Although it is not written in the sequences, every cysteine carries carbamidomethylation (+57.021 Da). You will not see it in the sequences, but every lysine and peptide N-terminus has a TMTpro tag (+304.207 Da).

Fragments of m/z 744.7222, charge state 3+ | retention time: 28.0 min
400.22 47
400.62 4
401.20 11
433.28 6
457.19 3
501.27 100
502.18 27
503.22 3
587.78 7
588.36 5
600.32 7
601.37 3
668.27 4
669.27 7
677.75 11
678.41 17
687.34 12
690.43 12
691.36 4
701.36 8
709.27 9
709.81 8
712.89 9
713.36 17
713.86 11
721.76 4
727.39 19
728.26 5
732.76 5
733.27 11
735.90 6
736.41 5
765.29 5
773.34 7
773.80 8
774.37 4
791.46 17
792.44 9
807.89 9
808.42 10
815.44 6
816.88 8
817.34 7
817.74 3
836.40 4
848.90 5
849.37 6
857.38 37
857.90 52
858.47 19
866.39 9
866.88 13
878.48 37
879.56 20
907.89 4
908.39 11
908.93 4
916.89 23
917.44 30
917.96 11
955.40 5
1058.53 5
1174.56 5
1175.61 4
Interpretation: QGSITSPQANEQSVTPQR - very strong
Error: -0.9 ppm; Backbone bonds with an ion: 10 of 17; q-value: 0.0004; Protein's organism: Homo sapiens; Neutral mass: 2231.145 Da; Order not shown by the fragments: G2-I4, P7-A9, N10-E11, P16-R18
Peak labels: 400.22 [y3] | 501.27 [y4] | 600.32 [y5] | 687.34 [y6] | 815.44 [y7] | 1058.53 [y9] | 677.75 [y12^2] | 433.28 [b1] | 690.43 [b4] | 791.46 [b5] | 878.48 [b6] | 1174.56 [b9] | 587.78 [b9^2] | 709.27 [b11^2] | 816.88 [b13^2] | 866.88 [b14^2] | 917.44 [b15^2] | 807.89 [b13-H2O^2] | 857.90 [b14-H2O^2] | 502.18 [y4 isotope] | 601.37 [y5 isotope] | 691.36 [b4 isotope] | 792.44 [b5 isotope] | 879.56 [b6 isotope] | 1175.61 [b9 isotope]

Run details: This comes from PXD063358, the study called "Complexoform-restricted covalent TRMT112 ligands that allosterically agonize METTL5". Species: Homo sapiens. Conditions of this sample: strain: Ramos; material: cells; extract: streptavidin enrichment of probe-labelled proteins (protein-directed ABPP); method: TMT multiplex, MS3, Orbitrap; multiplexed conditions: DMSO or competitors FWG-1A, FWG-1B, FWG-2A, FWG-2B (50 µM, 3 h) followed by alkyne probes FWG-3A, FWG-3B, FWG-4A, FWG-4B (10 µM, 1 h); fraction: 05. The proteins had been digested by trypsin. Precursor fragmentation: CID. Fragment masses are of low resolution, good to about 0.5 m/z.